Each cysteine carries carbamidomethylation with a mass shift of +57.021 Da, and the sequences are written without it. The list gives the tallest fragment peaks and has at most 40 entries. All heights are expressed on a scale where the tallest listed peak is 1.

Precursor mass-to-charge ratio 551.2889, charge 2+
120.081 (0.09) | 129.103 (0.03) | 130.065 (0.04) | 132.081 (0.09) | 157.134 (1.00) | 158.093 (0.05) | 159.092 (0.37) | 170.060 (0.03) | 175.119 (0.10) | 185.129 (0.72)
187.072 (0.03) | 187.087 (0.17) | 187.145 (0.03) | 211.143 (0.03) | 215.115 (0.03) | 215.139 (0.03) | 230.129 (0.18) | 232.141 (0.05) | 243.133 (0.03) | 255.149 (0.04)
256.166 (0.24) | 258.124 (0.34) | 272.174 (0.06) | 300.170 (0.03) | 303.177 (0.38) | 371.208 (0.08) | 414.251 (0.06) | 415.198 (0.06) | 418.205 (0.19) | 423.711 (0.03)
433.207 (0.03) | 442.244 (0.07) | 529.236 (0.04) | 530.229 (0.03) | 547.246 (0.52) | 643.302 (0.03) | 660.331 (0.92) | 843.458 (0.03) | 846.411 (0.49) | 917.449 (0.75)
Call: AIAWLEDAGR, probability 0.99
Molecular formula: C49H76N14O15 | Monoisotopic mass: 1100.5615 Da | Error: +1.6 ppm | Bonds covered: 8 of 9 | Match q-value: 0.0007 | Protein: Cyclic peptide transporter family protein (C7S16_0594, A0AAW9D1G2) | Position in protein: 175-184 | Precursor neutral mass: 1100.563 Da | Order not fixed by the main ion series: A1-I2
Fragment assignments: 157.134 (a2+), 158.093 (y1-NH3+), 159.092 (Imm-W), 175.119 (y1+), 185.129 (b2+), 187.072 (internal DA), 215.115 (y2-NH3+), 215.139 (internal LE-CO), 230.129 (internal AW-CO), 232.141 (y2+), 243.133 (internal LE), 256.166 (b3+), 258.124 (internal AW), 272.174 (internal WL-CO), 300.170 (internal WL), 303.177 (y3+), 371.208 (internal IAW), 414.251 (a4+), 415.198 (y7-NH3++), 418.205 (y4+), 423.711 (y7++), 442.244 (b4+), 529.236 (y5-H2O+), 547.246 (y5+), 643.302 (y6-NH3+), 660.331 (y6+), 846.411 (y7+), 917.449 (y8+)

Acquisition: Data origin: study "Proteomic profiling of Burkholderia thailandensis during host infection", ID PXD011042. The study covers Homo sapiens and Burkholderia thailandensis. Sample details: extract: total lysate (input); fraction: gel band 9. The protease used was trypsin. The mass spectrometer used for acquisition was Q Exactive.